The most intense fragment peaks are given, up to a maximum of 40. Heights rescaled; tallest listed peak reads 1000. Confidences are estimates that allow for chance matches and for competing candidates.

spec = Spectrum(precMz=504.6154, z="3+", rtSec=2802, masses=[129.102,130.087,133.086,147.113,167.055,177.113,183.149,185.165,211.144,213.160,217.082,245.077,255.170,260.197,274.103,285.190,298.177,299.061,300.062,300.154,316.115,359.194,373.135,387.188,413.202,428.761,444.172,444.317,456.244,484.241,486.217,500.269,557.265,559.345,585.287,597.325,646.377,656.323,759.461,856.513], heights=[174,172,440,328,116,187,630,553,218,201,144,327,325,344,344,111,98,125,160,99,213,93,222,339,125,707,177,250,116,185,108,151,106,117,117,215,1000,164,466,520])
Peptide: LVDEAGAPLSDALLK (0.99)
Modifications: none
Formula: C67H114N16O23
Monoisotopic mass: 1510.8243 Da
Precursor error: +0.1 ppm
Backbone bonds with an ion: 9 of 14
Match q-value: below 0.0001
Protein match: Lipoprotein (MXAN_5297, Q1D1M5)
Residues: 22-36
Organism: Myxococcus xanthus
Peaks accounted for:
ion	m/z
y1-H2O	129.102
y1-NH3	130.087
y1	147.113
internal PL-CO	183.149
a2	185.165
internal PL	211.144
b2	213.160
internal DE-CO	217.082
internal DE	245.077
y2	260.197
internal SDA	274.103
internal PLS	298.177
internal DAL	300.154
internal DEA	316.115
internal DEAG	373.135
internal LSDA	387.188
internal PLSD	413.202
y8++	428.761
y4	444.317
internal PLSDA	484.241
y5	559.345
b6	585.287
internal PLSDAL	597.325
y6	646.377
b7	656.323
y7	759.461
y8	856.513

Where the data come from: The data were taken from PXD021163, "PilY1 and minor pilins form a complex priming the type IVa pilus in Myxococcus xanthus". Sampled organism(s): Myxococcus xanthus DK 1622. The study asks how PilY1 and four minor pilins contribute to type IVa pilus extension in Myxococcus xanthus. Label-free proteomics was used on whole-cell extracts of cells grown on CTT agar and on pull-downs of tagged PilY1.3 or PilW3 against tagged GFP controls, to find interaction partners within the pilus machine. Sample details: strain: DK1622 derivative. Digestion: trypsin. Spectrometer: Q Exactive.